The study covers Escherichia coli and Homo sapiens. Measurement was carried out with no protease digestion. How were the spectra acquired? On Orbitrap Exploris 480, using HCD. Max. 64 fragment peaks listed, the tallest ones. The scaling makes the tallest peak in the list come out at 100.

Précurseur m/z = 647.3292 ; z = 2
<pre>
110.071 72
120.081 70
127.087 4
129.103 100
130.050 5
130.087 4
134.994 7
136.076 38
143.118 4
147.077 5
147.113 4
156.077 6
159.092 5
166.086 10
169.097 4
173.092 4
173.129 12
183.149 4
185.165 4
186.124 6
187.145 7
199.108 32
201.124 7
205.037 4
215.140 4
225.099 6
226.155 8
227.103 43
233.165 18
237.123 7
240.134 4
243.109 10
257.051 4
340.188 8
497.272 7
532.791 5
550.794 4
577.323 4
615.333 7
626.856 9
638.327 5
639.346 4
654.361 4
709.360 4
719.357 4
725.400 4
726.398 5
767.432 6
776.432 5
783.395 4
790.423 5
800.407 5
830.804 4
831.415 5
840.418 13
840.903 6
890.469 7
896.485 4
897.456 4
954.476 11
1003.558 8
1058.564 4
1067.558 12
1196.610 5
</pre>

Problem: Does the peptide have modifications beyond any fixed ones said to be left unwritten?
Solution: Yes, oxidation on M10.

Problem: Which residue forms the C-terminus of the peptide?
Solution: F, that is, phenylalanine.

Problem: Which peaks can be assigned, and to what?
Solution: 166.086: y1 +F | 237.123: y2 +A | 840.418: y8 | 954.476: y9 +N | 1067.558: y10 +L | 1196.610: y11 +E | 227.103: b2 +PE | 340.188: b3 +L | 639.346: b6 +NGK | 776.432: y8-CH4SO | 890.469: y9-CH4SO | 1003.558: y10-CH4SO | 199.108: a2 | 615.333: parent-CH4SO²⁺ | 638.327: parent-H2O²⁺ | 120.081: imm(F)

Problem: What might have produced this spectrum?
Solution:
1. PELNGKLTGM(ox)AF	99%